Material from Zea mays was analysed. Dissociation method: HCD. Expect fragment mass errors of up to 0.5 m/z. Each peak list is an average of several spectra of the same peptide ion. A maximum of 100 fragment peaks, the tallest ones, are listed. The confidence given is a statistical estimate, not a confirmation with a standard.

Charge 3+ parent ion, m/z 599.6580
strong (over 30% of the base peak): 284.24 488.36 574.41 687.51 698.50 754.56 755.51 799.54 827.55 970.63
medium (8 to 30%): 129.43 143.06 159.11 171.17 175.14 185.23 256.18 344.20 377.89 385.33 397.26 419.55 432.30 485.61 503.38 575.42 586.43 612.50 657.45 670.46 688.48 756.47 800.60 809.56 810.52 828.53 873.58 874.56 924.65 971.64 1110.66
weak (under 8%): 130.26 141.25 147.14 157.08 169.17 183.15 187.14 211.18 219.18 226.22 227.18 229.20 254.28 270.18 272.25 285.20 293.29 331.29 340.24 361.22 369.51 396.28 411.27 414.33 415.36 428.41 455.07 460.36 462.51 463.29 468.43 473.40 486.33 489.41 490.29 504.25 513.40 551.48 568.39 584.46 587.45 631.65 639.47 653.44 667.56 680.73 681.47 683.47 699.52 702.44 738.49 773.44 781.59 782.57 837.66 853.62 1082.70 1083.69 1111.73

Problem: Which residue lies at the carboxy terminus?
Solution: Arginine, R.

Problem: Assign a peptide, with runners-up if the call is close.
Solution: RPYAPLEPWLAAAWR, probability 0.99

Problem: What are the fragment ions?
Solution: 159.11 immonium W, 175.14 y1, 226.22 a2, 254.28 b2, 344.20 y2-NH3 or y6++, 361.22 y2, 432.30 y3, 488.36 b4, 489.41 b4 iso1, 503.38 y4, 504.25 y4 iso1, 568.39 b5-NH3, 574.41 y5, 575.42 y5 iso1, 612.50 b10++, 670.46 y6-NH3 or a6, 681.47 b6-NH3, 683.47 b12++, 687.51 y6, 688.48 y6 iso1, 698.50 b6, 699.52 b6 iso1, 809.56 b7-H2O, 810.52 b7-NH3, 827.55 b7, 828.53 b7 iso1, 873.58 y7, 874.56 y7 iso1, 924.65 b8, 970.63 y8, 971.64 y8 iso1, 1110.66 b9, 1111.73 b9 iso1

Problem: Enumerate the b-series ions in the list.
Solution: b2, b4, b6, b7, b8, b9, b10 and b12.